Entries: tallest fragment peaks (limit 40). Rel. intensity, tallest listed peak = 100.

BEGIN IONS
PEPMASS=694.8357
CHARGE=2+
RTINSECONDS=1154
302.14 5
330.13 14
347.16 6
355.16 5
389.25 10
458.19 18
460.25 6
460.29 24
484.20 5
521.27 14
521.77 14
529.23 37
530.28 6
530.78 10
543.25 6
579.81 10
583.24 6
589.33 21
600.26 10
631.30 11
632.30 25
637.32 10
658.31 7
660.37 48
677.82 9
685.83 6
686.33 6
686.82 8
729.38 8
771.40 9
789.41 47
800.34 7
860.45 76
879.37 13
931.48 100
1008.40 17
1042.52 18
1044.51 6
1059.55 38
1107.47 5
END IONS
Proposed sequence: DDVQAAEAEANKK - 99%
Mods: none
Elemental formula: C56H93N17O24
Backbone bonds with an ion: 10 of 12
Source protein: Neuromodulin (GAP43, P17677)
Protein positions: 57-69
Taxon: Homo sapiens
Measured neutral mass: 1387.657 Da
Fragment ions: 931.48 is y9, 860.45 is y8, 660.37 is y6, 789.41 is y7, 1059.55 is y10, 529.23 is b5, 460.29 is y4, 589.33 is y5, 1042.52 is y10-NH3, 458.19 is b4, 521.77 is y10-NH3++, 521.27 is y10-H2O++, 330.13 is b3, 600.26 is b6, 637.32 is y12++, 389.25 is y3, 579.81 is y11++, 771.40 is y7-H2O, 800.34 is b8, 530.28 is y10++, 583.24 is b6-NH3, 686.33 is precursor-NH3++, 685.83 is precursor-H2O++, 302.14 is a3

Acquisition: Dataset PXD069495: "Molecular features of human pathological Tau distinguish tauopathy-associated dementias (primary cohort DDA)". Derived from Homo sapiens. Conditions of this sample: material: cerebral cortex; clinical group: chronic traumatic encephalopathy; extract: sarkosyl-insoluble fraction. The digestion used trypsin. Tandem mass spectra were obtained on timsTOF Pro.